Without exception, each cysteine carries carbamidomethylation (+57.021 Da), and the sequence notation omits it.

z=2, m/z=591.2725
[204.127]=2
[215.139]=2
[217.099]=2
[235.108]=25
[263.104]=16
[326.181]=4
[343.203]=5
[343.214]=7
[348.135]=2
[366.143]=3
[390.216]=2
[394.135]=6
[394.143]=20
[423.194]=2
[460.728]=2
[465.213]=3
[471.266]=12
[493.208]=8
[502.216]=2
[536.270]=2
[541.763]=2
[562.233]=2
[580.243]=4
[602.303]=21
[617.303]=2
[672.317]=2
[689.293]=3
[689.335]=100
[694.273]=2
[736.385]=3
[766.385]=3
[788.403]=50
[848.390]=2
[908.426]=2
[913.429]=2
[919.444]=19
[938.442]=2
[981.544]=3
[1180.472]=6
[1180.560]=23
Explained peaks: 343.214 y3 +APR, 471.266 y4 +Q, 602.303 y5 +M, 689.335 y6 +S, 788.403 y7 +V, 919.444 y8 +M, 263.104 b2 +DF, 394.143 b3 +M, 493.208 b4 +V, 580.243 b5 +S, 326.181 y3-NH3, 672.317 y6-NH3, 562.233 b5-H2O, 235.108 a2, 366.143 a3, 465.213 a4
Sequence: DFMVSMQAPR
ID confidence: 0.99
Also possible: none found
PTMs: none
Calculated mass: 1180.5369 Da
Precursor mass error: -5.5 ppm
Share of listed intensity explained: 78%
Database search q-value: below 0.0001
Residues the ladder does not order: D1-F2, A8-R10

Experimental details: Species of origin: Akkermansia muciniphila ATCC BAA-835. Experimental condition: strain: ATCC BAA-835; treatment: monoculture; medium: BHI base medium; material: cell pellet; time: 24 h. Proteins were proteolysed with trypsin. The mass spectrometer was timsTOF Pro.